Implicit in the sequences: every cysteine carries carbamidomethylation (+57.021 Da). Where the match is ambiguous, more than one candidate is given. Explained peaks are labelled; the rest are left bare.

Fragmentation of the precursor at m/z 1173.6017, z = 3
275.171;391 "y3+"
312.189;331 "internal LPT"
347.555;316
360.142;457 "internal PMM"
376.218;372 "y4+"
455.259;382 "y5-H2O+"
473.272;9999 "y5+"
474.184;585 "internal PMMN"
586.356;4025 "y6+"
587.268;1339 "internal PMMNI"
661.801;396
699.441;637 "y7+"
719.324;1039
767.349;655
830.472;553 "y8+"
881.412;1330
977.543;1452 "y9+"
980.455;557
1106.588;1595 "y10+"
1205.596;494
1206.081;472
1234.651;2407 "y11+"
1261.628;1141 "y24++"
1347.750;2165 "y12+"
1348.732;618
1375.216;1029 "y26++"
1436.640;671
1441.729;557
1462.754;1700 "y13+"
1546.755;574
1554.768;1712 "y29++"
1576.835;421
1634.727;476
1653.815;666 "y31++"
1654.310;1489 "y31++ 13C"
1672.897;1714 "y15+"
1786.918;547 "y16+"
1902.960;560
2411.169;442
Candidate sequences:
  VLPTPMMNIINGGAHADNPIDIQEFMILPTGAK | 99%
Modified residues: none
Theoretical neutral mass: 3517.7772 Da
Precursor error: +1.7 ppm
Bonds covered: 17 of 32
From protein: Enolase (eno, B8GW68)
Protein positions: 141-173
Species: Caulobacter vibrioides
Order not shown by the fragments: V1-L2, P3-T4, P5-M7, N8-I9, I10-D17, P19-I20, G31-K33

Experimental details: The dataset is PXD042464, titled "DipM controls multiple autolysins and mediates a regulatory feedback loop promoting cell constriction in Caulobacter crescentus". Material from Caulobacter vibrioides was analysed. Sample details: strain: NA1000 derivative; material: cells; extract: anti-FLAG co-immunoprecipitation after formaldehyde crosslinking. The protease here was trypsin. Fragmentation by HCD; spectra measured on Q Exactive Plus.